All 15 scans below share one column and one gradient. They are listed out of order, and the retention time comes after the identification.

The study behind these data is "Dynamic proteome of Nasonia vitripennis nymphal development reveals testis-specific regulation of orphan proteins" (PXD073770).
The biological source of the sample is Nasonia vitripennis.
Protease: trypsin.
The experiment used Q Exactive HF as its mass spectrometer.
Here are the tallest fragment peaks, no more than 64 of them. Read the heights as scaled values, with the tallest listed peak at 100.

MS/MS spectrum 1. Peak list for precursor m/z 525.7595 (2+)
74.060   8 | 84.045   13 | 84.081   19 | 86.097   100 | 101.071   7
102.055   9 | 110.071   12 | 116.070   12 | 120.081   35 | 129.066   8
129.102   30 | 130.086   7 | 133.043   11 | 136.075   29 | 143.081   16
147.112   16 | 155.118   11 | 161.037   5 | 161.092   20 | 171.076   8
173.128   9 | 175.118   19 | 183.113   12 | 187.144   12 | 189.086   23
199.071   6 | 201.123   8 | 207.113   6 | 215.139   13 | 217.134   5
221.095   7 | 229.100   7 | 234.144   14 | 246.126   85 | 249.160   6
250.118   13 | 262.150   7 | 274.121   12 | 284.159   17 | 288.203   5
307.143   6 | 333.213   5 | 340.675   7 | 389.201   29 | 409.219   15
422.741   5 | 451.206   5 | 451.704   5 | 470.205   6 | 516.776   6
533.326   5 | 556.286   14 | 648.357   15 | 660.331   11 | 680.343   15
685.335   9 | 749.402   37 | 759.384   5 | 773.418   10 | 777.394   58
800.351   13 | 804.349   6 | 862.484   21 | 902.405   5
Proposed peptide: C(cam)LPPIYC(cam)K - 99%
What each peak is:
- L/I immonium, 86.097
- a2, 246.126
- y6, 777.394
- y1-18, 129.102
- Y immonium, 136.075
- y6^2+, 389.201
- K-17 immonium, 84.081
- y1, 147.112
- y5, 680.343
- b2, 274.121
- a1, 133.043
- y1-17, 130.086
- y5^2+, 340.675
- y3, 470.205
- y2, 307.143
Likely interfering peptide: STLTDSLVSK [z=2] - b2 189.086, y2 234.144, y3 333.213, y5 533.326, y6 648.357, y7 749.402, y8 862.484
tR = 42.6 min

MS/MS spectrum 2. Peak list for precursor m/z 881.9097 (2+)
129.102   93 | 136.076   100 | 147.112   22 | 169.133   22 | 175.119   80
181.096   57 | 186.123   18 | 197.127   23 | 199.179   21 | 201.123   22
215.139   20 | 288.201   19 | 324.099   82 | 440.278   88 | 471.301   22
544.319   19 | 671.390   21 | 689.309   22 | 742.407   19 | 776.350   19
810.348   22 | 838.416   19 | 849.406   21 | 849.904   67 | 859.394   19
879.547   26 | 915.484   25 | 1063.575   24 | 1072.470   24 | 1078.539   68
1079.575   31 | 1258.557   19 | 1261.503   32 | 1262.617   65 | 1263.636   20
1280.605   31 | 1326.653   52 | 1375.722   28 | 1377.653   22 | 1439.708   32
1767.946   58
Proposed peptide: YC(cam)LTM(ox)YEEIQQLR - 99%
What each peak is:
- Y immonium, 136.076
- b2, 324.099
- y1, 175.119
- y8, 1078.539
- prec-64^2+, 849.904
- y10, 1326.653
- y11, 1439.708
- y11-64, 1375.722
- y7, 915.484
- y4, 544.319
- y2, 288.201
tR = 68.8 min

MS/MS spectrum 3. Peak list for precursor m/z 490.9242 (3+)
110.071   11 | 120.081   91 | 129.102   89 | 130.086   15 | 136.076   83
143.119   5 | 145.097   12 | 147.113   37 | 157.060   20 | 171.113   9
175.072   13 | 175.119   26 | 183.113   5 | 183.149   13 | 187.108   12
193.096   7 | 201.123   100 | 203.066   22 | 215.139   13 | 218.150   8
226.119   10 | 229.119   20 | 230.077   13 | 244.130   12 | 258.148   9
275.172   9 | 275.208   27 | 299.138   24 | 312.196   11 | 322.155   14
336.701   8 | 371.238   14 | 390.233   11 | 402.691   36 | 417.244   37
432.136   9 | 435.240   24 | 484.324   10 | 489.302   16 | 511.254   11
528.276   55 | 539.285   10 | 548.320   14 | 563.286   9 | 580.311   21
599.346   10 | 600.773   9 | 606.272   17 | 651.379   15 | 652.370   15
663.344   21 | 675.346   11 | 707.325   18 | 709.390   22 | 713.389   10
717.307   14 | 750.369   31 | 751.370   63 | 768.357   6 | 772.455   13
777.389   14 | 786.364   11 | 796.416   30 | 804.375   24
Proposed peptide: KAVNDFSGYVDKK - 99%
What each peak is:
- F immonium, 120.081
- y1-18, 129.102
- Y immonium, 136.076
- b5, 528.276
- y1, 147.113
- y7, 796.416
- y2, 275.208
- y6, 709.390
- y4, 489.302
- y5, 652.370
- y1-17, 130.086
- y3-17^2+, 187.108
- b6, 675.346
- y3, 390.233
- b5-17, 511.254
- b2-17, 183.113
tR = 27.2 min

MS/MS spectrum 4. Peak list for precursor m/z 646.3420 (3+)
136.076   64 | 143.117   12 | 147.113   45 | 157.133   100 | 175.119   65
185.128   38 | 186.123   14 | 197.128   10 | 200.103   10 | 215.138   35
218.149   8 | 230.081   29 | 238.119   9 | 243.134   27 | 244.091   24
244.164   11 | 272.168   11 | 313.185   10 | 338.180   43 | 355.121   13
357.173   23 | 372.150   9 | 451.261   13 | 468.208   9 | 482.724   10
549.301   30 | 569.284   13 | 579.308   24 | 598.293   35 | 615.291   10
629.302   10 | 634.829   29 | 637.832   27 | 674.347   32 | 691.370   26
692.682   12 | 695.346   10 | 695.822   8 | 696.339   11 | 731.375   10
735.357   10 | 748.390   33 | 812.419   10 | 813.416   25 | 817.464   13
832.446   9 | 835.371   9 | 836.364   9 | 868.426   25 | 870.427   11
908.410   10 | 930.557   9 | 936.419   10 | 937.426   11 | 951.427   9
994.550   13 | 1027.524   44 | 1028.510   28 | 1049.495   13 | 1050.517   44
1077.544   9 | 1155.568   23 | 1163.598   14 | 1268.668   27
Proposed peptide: AIQNEILQSQTLHENAK - 99%
What each peak is:
- a2, 157.133
- y1, 147.113
- y9, 1027.524
- b2, 185.128
- y5, 598.293
- y11^2+, 634.829
- y11, 1268.668
- y12^2+, 691.370
- y15-17^2+, 868.426
- internal-NEI, 357.173
- y10, 1155.568
- y10-18^2+, 569.284
- b3, 313.185
- y7, 812.419
- internal-QNE, 372.150
- y2, 218.149
tR = 43.8 min

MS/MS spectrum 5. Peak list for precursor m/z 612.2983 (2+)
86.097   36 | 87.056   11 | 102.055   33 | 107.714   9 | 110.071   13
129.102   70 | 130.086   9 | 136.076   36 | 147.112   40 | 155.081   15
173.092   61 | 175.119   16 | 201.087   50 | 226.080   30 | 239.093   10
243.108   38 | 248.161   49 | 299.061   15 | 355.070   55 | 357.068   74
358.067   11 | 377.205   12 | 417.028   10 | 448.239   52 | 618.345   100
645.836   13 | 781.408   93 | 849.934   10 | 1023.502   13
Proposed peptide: AENQYGIAETK - 99%
What each peak is:
- y6, 618.345
- y7, 781.408
- y1-18, 129.102
- a2, 173.092
- y4, 448.239
- b2, 201.087
- y2, 248.161
- y1, 147.112
- internal-NQ, 243.108
- L/I immonium, 86.097
- Y immonium, 136.076
- E immonium, 102.055
- y9, 1023.502
- y3, 377.205
- N immonium, 87.056
- y1-17, 130.086
tR = 26.6 min

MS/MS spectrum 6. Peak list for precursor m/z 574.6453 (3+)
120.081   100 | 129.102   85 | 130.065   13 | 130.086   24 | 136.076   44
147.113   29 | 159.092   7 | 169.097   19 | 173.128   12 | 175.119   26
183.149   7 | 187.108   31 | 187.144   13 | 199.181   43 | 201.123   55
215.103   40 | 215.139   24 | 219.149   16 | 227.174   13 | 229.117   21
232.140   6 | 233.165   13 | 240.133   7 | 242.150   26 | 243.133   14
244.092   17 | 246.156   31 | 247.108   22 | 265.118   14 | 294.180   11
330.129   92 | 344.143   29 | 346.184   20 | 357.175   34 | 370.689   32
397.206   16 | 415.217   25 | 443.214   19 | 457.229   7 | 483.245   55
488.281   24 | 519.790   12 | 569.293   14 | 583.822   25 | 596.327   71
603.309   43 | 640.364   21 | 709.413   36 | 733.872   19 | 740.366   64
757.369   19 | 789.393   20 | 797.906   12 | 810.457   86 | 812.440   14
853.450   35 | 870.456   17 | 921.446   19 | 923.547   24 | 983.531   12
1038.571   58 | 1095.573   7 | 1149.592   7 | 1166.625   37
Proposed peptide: VDDIIQDITIIHNGR - 99%
What each peak is:
- b3, 330.129
- y7, 810.457
- y5, 596.327
- y9, 1038.571
- y4, 483.245
- b2, 215.103
- y10, 1166.625
- y6, 709.413
- internal-IQD, 357.175
- a2, 187.108
- internal-DDI, 344.143
- y1, 175.119
- y10^2+, 583.822
- a4, 415.217
- y8, 923.547
- y11^2+, 640.364
- y3, 346.184
- b4, 443.214
- y9^2+, 519.790
- internal-DDII, 457.229
- y10-17, 1149.592
- y2, 232.140
tR = 74.0 min

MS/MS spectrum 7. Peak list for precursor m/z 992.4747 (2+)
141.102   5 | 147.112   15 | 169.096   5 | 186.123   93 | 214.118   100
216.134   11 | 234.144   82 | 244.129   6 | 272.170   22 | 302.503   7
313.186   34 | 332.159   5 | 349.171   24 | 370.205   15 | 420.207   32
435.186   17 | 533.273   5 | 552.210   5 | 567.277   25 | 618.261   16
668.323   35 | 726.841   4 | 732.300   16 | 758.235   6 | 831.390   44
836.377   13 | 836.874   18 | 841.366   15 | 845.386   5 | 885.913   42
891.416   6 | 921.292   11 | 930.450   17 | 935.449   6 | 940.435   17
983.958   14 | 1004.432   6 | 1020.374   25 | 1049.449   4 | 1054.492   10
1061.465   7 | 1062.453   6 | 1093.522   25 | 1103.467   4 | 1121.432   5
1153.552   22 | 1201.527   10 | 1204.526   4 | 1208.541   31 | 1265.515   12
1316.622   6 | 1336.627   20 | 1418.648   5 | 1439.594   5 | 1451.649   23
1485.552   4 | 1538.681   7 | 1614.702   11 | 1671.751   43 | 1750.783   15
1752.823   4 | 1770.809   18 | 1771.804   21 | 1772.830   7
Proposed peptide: NVVGYDKDYVYTFADSK - 99%
What each peak is:
- b2, 214.118
- a2, 186.123
- y2, 234.144
- y7, 831.390
- y14, 1671.751
- y15^2+, 885.913
- y6, 668.323
- b3, 313.186
- y4, 420.207
- y10, 1208.541
- y9, 1093.522
- y5, 567.277
- y3, 349.171
- y12, 1451.649
- b10, 1153.552
- y15 13C, 1771.804
- y11, 1336.627
- y14^2+ 13C, 836.874
- y15, 1770.809
- y8, 930.450
- internal-VGYD, 435.186
- b4, 370.205
- y1, 147.112
- b15, 1750.783
- prec-17^2+, 983.958
- y14^2+, 836.377
- y13, 1614.702
- y2-18, 216.134
- b9, 1054.492
- b8, 891.416
- y16^2+, 935.449
- internal-DK, 244.129
- b11, 1316.622
- b5, 533.273
- y15-18, 1752.823
Likely interfering peptide: HGM(ox)EDGDYVTFSEVQGM(ox)SELNGC(cam)EPR [z=3] - y2 272.170, y5 618.261, b7 758.235, y7 845.386, b9 1020.374, y9 1061.465, y11 1265.515
tR = 59.2 min

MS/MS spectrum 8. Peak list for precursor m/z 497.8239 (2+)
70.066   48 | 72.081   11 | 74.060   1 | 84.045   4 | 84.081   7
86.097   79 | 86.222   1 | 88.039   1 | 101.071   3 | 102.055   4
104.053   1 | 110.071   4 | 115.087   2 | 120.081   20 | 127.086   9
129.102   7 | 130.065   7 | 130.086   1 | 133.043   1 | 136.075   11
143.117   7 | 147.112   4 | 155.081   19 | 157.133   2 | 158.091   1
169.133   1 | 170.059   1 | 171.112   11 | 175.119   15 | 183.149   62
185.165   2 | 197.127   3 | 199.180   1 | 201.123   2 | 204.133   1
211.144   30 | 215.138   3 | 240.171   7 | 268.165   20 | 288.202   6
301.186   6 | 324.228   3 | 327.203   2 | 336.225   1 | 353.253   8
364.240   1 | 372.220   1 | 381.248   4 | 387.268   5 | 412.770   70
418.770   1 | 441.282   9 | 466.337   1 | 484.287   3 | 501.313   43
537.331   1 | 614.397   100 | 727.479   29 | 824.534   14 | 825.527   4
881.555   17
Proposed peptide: LGPILNVLR - 99%
What each peak is:
- y5, 614.397
- L/I immonium, 86.097
- y7^2+, 412.770
- internal-PI-28, 183.149
- P immonium, 70.066
- y4, 501.313
- internal-PI, 211.144
- y6, 727.479
- b3, 268.165
- internal-GP, 155.081
- y8, 881.555
- y1, 175.119
- y7, 824.534
- b2, 171.112
- V immonium, 72.081
- internal-GP-28, 127.086
- y8^2+, 441.282
- a4, 353.253
- a3, 240.171
- a2, 143.117
- y2, 288.202
- y3, 387.268
- b4, 381.248
- y4-17, 484.287
- internal-PIL, 324.228
- internal-LNV, 327.203
- y1-17, 158.091
- y6^2+, 364.240
tR = 70.9 min

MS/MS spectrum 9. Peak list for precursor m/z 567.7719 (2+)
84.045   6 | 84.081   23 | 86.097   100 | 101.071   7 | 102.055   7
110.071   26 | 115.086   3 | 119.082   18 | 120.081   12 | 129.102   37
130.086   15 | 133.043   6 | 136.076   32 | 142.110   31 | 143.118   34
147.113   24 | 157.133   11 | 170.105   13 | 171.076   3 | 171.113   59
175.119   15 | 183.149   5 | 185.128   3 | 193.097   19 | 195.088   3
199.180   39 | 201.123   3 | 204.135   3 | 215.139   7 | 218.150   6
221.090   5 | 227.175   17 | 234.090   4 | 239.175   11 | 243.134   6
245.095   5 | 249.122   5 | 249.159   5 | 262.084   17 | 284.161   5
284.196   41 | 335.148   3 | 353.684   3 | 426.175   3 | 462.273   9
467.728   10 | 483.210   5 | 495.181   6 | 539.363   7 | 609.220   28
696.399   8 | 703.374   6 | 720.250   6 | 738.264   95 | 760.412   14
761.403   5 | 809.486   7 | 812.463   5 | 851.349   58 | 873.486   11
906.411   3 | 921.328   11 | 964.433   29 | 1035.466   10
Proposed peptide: VALIENC(cam)C(cam)R - 99%
What each peak is:
- L/I immonium, 86.097
- y5, 738.264
- b2, 171.113
- y6, 851.349
- b3, 284.196
- internal-LI-28, 199.180
- a2, 143.118
- y7, 964.433
- y4, 609.220
- internal-LI, 227.175
- y1, 175.119
- internal-AL-28, 157.133
- y8, 1035.466
- E immonium, 102.055
- internal-IE-28, 215.139
- y5-18, 720.250
- E-18 immonium, 84.045
- C(cam) immonium, 133.043
- internal-IE, 243.134
- y3, 495.181
- internal-AL, 185.128
- y6^2+, 426.175
- y2, 335.148
tR = 33.3 min

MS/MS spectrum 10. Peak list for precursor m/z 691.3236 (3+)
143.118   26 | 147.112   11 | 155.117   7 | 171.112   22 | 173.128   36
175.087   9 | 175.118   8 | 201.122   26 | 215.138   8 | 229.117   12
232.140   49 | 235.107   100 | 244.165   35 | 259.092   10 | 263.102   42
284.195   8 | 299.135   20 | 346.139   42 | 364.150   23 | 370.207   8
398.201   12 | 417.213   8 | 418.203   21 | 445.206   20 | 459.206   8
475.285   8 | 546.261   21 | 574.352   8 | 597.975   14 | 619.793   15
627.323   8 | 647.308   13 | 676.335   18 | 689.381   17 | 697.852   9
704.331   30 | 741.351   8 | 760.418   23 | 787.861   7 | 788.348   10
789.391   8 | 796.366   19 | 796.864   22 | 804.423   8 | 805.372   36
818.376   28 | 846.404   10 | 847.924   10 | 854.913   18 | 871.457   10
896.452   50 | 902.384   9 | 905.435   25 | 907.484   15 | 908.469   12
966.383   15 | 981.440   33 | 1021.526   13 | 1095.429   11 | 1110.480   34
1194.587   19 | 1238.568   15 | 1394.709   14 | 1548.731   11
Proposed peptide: DFTVEELKEYNGTQADGR - 99%
What each peak is:
- a2, 235.107
- y2, 232.140
- b2, 263.102
- b3-18, 346.139
- y14^2+, 805.372
- internal-TV-28, 173.128
- y10, 1110.480
- y9, 981.440
- y7, 704.331
- y8, 818.376
- internal-TV, 201.122
- y16^2+, 905.435
- b3, 364.150
- y14-17^2+, 796.864
- y5, 546.261
- y4, 418.203
- b4-18, 445.206
- y14-18^2+, 796.366
- y15^2+, 854.913
- y12^2+, 676.335
- y11, 1238.568
- y11^2+, 619.793
- y6, 647.308
- internal-VE, 229.117
- internal-EE, 259.092
- y15-17^2+, 846.404
- y1, 175.118
- internal-TVEE, 459.206
tR = 57.7 min

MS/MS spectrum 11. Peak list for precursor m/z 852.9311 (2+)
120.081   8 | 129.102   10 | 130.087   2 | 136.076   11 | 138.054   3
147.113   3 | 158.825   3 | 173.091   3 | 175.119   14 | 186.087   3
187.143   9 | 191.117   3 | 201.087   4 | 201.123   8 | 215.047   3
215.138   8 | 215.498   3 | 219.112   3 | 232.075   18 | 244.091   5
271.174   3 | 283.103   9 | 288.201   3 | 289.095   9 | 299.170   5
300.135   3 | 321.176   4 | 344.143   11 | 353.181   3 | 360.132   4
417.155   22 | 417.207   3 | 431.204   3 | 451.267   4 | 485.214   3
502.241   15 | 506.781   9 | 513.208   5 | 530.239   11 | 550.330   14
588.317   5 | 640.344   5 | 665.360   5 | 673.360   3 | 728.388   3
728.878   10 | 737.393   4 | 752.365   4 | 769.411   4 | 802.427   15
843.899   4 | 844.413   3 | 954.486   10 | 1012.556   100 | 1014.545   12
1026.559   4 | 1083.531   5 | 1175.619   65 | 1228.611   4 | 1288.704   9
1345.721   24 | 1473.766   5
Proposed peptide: AC(cam)QGIYPLHDVYIR - 99%
What each peak is:
- y8, 1012.556
- y9, 1175.619
- y11, 1345.721
- b4, 417.155
- b2, 232.075
- a5, 502.241
- y6, 802.427
- y4, 550.330
- y1, 175.119
- Y immonium, 136.076
- b5, 530.239
- y12-17^2+, 728.878
- y8^2+, 506.781
- internal-C(cam)Q, 289.095
- y10, 1288.704
- internal-QGI, 299.170
- y9^2+, 588.317
- b5-17, 513.208
- y5, 665.360
- b3, 360.132
- y12^2+, 737.393
- y3, 451.267
- y2, 288.201
- y12-18^2+, 728.388
- internal-QG, 186.087
- prec-17^2+, 844.413
- y2-17, 271.174
- y11^2+, 673.360
tR = 57.0 min

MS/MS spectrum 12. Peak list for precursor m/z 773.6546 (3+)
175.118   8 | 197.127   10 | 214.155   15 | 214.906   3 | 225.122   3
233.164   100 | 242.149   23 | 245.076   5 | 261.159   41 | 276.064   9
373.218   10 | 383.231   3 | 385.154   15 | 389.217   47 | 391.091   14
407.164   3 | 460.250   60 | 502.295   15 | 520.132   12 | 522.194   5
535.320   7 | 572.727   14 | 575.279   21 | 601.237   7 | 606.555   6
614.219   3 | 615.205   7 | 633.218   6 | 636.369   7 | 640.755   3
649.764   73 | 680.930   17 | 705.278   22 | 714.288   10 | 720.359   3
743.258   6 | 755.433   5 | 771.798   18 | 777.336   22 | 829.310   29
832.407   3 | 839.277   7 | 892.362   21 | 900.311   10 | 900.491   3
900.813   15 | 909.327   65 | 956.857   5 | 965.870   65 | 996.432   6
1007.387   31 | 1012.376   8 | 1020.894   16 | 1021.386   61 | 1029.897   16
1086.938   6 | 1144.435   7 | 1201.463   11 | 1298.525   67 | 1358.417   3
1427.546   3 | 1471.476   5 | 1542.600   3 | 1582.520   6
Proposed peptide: FLQLC(cam)DDEPGHDDSDDSPTR - 99%
What each peak is:
- a2, 233.164
- y12^2+, 649.764
- y12, 1298.525
- y16^2+, 909.327
- y17^2+, 965.870
- y18-17^2+, 1021.386
- y4, 460.250
- b3, 389.217
- b2, 261.159
- y9, 1007.387
- y15^2+, 829.310
- internal-LQ, 242.149
- y13-18^2+, 705.278
- y7, 777.336
- y5, 575.279
- y8, 892.362
- y18^2+, 1029.897
- y18-18^2+, 1020.894
- b4, 502.295
- internal-LQ-28, 214.155
- y16-17^2+, 900.813
- y10^2+, 572.727
- internal-C(cam)DD, 391.091
- internal-C(cam)DDE, 520.132
- y11, 1201.463
- y3, 373.218
- b12^2+, 714.288
- internal-C(cam)D, 276.064
- y1, 175.118
- y10, 1144.435
- y11^2+, 601.237
- y17-18^2+, 956.857
- internal-DE, 245.076
- internal-PGHDD, 522.194
- internal-PGHD, 407.164
- b13, 1542.600
- y12-18^2+, 640.755
tR = 49.4 min

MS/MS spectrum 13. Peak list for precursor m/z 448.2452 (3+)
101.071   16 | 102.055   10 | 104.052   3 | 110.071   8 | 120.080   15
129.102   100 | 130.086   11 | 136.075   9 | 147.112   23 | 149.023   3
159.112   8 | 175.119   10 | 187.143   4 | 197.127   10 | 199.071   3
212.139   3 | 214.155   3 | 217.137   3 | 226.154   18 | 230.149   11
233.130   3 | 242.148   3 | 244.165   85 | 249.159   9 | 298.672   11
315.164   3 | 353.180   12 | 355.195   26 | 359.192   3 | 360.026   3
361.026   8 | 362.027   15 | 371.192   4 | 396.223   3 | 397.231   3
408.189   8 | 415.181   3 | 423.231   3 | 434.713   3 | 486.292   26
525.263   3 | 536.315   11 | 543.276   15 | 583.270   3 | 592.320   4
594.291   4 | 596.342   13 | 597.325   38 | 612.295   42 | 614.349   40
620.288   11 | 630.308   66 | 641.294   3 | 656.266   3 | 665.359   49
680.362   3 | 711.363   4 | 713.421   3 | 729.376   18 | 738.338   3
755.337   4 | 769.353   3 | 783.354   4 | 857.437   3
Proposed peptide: KPTSESVQIEPK - 99%
What each peak is:
- y1-18, 129.102
- y2, 244.165
- b6, 630.308
- b6-18, 612.295
- y5, 614.349
- y5-17, 597.325
- y4, 486.292
- y3-18, 355.195
- y1, 147.112
- b2, 226.154
- b7, 729.376
- Q immonium, 101.071
- b5, 543.276
- y5-18, 596.342
- internal-QIE-18, 353.180
- y1-17, 130.086
- y5-18^2+, 298.672
- E immonium, 102.055
- b7-18, 711.363
- internal-QIE, 371.192
- internal-PTSE, 415.181
- b5-18, 525.263
- internal-SVQ, 315.164
- b8, 857.437
- y6, 713.421
- b4-18, 396.223
- internal-QI-28, 214.155
- internal-QI, 242.148
tR = 20.0 min

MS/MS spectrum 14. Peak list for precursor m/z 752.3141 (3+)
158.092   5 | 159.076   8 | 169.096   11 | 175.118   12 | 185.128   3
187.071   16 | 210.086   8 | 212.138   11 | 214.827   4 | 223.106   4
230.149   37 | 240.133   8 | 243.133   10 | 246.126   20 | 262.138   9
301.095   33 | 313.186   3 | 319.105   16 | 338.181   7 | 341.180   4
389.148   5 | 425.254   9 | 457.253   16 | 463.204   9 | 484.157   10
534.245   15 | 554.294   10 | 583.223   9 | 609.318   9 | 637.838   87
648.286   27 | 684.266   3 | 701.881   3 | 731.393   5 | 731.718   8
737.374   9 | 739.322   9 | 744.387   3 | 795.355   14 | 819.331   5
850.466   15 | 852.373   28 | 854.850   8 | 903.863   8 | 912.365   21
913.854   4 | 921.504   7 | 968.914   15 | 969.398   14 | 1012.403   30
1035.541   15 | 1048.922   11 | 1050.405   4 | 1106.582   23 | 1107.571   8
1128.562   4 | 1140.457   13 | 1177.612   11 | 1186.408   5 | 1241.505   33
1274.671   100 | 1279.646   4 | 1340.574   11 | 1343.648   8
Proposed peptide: GTC(cam)IDAC(cam)HVTQC(cam)GFNAQC(cam)R - 99%
What each peak is:
- y10, 1241.505
- b3-18, 301.095
- y8, 1012.403
- y7, 852.373
- y5, 648.286
- y15^2+, 912.365
- b3, 319.105
- y16^2+, 968.914
- y4, 534.245
- y6, 795.355
- y9, 1140.457
- y1, 175.118
- y11, 1340.574
- y17^2+, 1048.922
- internal-DAC(cam)H, 484.157
- y3, 463.204
- y12^2+, 739.322
- b2, 159.076
- y15-17^2+, 903.863
- y14^2+, 854.850
- internal-HVT, 338.181
- y13^2+, 819.331
- internal-C(cam)ID, 389.148
- y1-17, 158.092
Likely interfering peptide: TKPAANALQFTVDK [z=2] - b2 230.149, y2 262.138, y5 609.318, y6 737.374, y7 850.466, y8 921.504, y9 1035.541, y10 1106.582, y11 1177.612, y12 1274.671
tR = 40.2 min

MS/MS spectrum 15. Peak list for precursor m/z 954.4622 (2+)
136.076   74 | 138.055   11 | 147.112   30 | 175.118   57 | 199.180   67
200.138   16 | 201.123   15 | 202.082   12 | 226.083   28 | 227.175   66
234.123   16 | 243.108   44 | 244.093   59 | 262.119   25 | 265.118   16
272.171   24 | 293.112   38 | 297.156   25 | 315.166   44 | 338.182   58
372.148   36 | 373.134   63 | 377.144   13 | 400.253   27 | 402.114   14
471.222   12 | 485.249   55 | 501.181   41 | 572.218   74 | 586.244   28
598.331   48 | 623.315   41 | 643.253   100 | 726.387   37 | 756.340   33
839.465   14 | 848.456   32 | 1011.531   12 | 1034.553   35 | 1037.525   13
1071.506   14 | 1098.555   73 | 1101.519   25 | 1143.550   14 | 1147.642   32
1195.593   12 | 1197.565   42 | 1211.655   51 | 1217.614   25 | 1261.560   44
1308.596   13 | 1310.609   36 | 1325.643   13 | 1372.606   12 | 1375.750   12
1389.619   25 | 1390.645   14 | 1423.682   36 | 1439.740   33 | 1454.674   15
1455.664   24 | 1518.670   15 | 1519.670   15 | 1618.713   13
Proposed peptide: ILYEQC(cam)M(ox)DLQLFYR - 90%
What each peak is:
- Y immonium, 136.076
- a2, 199.180
- b2, 227.175
- y2, 338.182
- y1, 175.118
- y3, 485.249
- y4, 598.331
- y9, 1261.560
- y9-64, 1197.565
- y5, 726.387
- b11, 1423.682
- y8, 1101.519
- y10, 1389.619
- y11 13C, 1519.670
- y11-64, 1454.674
- y11, 1518.670
- y6, 839.465
- y10-17, 1372.606
tR = 79.7 min